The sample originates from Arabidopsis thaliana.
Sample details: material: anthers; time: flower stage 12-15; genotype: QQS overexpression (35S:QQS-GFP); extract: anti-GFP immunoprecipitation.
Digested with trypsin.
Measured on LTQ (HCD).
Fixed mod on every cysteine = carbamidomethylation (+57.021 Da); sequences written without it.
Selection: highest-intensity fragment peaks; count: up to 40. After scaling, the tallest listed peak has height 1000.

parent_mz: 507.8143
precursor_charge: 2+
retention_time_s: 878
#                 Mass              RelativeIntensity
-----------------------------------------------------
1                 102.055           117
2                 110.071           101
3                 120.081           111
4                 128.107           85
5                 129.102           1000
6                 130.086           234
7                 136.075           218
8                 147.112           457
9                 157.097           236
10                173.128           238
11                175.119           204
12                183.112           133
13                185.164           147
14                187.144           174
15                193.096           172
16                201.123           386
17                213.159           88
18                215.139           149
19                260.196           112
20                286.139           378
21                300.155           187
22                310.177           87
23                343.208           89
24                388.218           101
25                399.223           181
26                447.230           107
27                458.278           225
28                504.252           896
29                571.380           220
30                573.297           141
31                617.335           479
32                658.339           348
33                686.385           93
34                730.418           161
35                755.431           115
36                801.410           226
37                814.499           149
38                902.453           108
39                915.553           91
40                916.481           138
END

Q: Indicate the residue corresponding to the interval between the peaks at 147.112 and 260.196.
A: The gap comes to 113.084. The residue that fits is leucine or isoleucine (L/I), residue mass 113.084.

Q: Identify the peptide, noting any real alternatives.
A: VTDKPTLIK (99%)

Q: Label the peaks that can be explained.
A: 129.102 -> y1-H2O, 147.112 -> y1, 201.123 -> b2, 173.128 -> a2, 130.086 -> y1-NH3, 458.278 -> y8^2+, 571.380 -> y5, 814.499 -> y7, 183.112 -> b2-H2O, 755.431 -> b7, 260.196 -> y2, 915.553 -> y8

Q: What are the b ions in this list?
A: b2 and b7.